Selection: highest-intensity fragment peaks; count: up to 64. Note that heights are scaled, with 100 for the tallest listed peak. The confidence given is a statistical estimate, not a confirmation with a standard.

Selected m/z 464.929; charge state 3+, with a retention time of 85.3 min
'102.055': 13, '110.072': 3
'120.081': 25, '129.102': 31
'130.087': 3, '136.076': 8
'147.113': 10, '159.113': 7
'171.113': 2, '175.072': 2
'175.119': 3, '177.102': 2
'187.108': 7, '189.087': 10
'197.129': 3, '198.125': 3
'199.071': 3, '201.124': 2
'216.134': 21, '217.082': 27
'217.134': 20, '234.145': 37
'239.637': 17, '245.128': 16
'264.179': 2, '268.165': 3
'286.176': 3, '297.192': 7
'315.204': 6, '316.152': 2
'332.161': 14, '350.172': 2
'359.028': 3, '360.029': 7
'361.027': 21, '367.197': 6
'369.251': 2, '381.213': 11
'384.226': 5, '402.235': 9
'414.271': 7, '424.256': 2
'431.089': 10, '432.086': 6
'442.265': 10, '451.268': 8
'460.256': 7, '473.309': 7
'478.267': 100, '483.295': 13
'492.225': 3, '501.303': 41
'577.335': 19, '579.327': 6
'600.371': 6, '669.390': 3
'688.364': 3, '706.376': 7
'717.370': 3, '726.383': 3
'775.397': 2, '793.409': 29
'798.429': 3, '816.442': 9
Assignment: SKVSVVSEVPFSK, probability 99%
Mods: none; Molecular formula: C63H105N15O20; Calculated mass: 1391.7660 Da; Protein match: Large ribosomal subunit protein eL22 (rpl-22, P52819); Residues: 70-82; Residues the ladder does not order: S1-K2
Labelled peaks:
'102.055': 13 imm E, '110.072': 3 ?
'120.081': 25 imm F, '129.102': 31 y1-18
'130.087': 3 y1-17, '136.076': 8 ?
'147.113': 10 y1, '159.113': 7 internal VS-28
'171.113': 2 ?, '175.072': 2 ?
'175.119': 3 ?, '177.102': 2 ?
'187.108': 7 internal VS, '189.087': 10 internal SE-28
'197.129': 3 internal VP, '198.125': 3 b2-18
'199.071': 3 internal SE-18, '201.124': 2 ?
'216.134': 21 b2, '217.082': 27 internal SE
'217.134': 20 internal PF-28, '234.145': 37 y2
'239.637': 17 y4^2, '245.128': 16 internal PF
'264.179': 2 ?, '268.165': 3 internal VSV-18
'286.176': 3 internal VSV, '297.192': 7 b3-18
'315.204': 6 b3, '316.152': 2 internal VSE
'332.161': 14 internal PFS, '350.172': 2 ?
'359.028': 3 ?, '360.029': 7 ?
'361.027': 21 ?, '367.197': 6 ?
'369.251': 2 ?, '381.213': 11 y3
'384.226': 5 b4-18, '402.235': 9 b4
'414.271': 7 internal KVSV, '424.256': 2 ?
'431.089': 10 ?, '432.086': 6 ?
'442.265': 10 ?, '451.268': 8 ?
'460.256': 7 y4-18, '473.309': 7 a5
'478.267': 100 y4, '483.295': 13 b5-18
'492.225': 3 ?, '501.303': 41 b5
'577.335': 19 y5, '579.327': 6 ?
'600.371': 6 b6, '669.390': 3 b7-18
'688.364': 3 y6-18, '706.376': 7 y6
'717.370': 3 ?, '726.383': 3 ?
'775.397': 2 y7-18, '793.409': 29 y7
'798.429': 3 b8-18, '816.442': 9 b8

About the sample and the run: Sample organism: Caenorhabditis elegans. Conditions of this sample: material: whole animals, neuronal proteins labelled by TurboID; genotype: pan-neuronal pkc-1(A160E) gain of function; pan-neuronal TurboID; time: young adult; extract: streptavidin-enriched proteins, total peptides. The protein sample was treated with trypsin for digestion. MS/MS on Q Exactive HF, fragmentation by HCD.